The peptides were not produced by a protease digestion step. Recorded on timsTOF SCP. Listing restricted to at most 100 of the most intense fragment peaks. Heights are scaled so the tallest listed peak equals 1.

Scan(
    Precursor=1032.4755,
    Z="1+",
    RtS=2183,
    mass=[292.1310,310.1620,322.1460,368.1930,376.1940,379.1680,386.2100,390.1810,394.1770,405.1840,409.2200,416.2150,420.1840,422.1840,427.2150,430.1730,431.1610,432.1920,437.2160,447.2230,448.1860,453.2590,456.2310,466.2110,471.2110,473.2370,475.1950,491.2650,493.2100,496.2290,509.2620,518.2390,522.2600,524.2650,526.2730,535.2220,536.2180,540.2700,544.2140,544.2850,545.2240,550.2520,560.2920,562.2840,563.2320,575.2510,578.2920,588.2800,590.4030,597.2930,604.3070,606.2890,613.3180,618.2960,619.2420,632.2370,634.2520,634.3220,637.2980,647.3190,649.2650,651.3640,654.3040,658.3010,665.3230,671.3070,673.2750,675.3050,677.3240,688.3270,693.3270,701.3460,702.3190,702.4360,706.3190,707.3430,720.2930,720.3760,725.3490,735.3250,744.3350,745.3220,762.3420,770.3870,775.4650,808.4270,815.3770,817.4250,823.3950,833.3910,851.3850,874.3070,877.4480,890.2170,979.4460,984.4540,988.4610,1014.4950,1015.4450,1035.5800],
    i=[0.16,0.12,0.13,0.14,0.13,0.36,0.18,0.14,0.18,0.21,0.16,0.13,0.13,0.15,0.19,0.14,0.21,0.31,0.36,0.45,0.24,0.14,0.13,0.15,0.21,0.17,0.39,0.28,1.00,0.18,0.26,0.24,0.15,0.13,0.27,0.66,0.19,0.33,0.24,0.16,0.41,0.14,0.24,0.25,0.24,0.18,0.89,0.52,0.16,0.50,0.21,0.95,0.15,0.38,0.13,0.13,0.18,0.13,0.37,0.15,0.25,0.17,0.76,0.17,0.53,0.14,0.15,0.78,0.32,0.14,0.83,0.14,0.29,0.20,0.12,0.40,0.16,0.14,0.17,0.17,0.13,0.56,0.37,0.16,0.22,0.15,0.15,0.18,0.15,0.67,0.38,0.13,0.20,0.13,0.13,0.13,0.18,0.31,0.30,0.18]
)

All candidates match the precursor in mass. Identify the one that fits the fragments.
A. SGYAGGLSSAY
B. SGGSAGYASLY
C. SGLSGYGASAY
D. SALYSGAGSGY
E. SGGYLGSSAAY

The answer is SGYAGGLSSAY, option A. How many b and y ions match? 9 for A, 2 for B, 2 for C, 3 for D and 1 for E.

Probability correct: 0.99
Annotated peaks:
ion	m/z
internal GYA	292.13
y3-H2O	322.15
b4	379.17
b6-H2O	475.20
b6	493.21
y5-H2O	522.26
y5	540.27
a7	578.29
b7-H2O	588.28
y6	597.29
b7	606.29
y7	654.30
a8	665.32
b8-H2O	675.31
b8	693.33
y8-H2O	707.34
y8	725.35
b9-H2O	762.34
a10	823.40
b10-H2O	833.39
b10	851.39
parent-NH3	1015.45